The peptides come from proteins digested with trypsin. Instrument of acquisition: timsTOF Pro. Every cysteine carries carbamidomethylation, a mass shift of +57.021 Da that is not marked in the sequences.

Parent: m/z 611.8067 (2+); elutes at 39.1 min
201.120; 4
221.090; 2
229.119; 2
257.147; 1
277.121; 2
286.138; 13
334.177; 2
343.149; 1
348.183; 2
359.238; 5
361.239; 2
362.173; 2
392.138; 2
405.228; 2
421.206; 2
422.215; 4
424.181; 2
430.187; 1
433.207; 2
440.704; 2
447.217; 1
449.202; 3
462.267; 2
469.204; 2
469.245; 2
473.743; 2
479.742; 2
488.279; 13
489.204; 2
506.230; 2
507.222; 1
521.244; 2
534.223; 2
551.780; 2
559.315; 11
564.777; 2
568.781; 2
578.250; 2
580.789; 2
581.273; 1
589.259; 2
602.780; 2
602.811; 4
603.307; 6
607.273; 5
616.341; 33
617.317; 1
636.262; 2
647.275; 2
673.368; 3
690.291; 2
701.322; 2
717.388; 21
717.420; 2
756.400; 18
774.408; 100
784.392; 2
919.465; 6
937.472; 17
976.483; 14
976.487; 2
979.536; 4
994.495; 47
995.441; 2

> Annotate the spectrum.
359.238 [y3 +AIR], 488.279 [y4 +E], 559.315 [y5 +A], 616.341 [y6 +G], 717.388 [y7 +T], 774.408 [y8 +G], 937.472 [y9 +Y], 469.245 [y9²⁺], 994.495 [y10 +G], 229.119 [b2 +DI], 286.138 [b3 +G], 449.202 [b4 +Y], 506.230 [b5 +G], 607.273 [b6 +T], 756.400 [y8-H2O], 919.465 [y9-H2O], 976.487 [y10-H2O], 589.259 [b6-H2O], 201.120 [a2], 421.206 [a4], 602.811 [precursor-H2O²⁺], 221.090 [int(GY)], 334.177 [int(IGY)]

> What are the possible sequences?
DIGYGTGAEAIR
Probability correct: 99%

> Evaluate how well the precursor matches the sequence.
That is an error of -0.1 ppm, since the calculated m/z is 611.8068.

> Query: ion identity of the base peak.
The peak at m/z 774.408 comes from y8, that is, the last 8 residues (GTGAEAIR), charge 1+.

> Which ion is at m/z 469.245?
The peak at m/z 469.245 is assigned to y9²⁺, which represents the last 9 residues (YGTGAEAIR), charge 2+.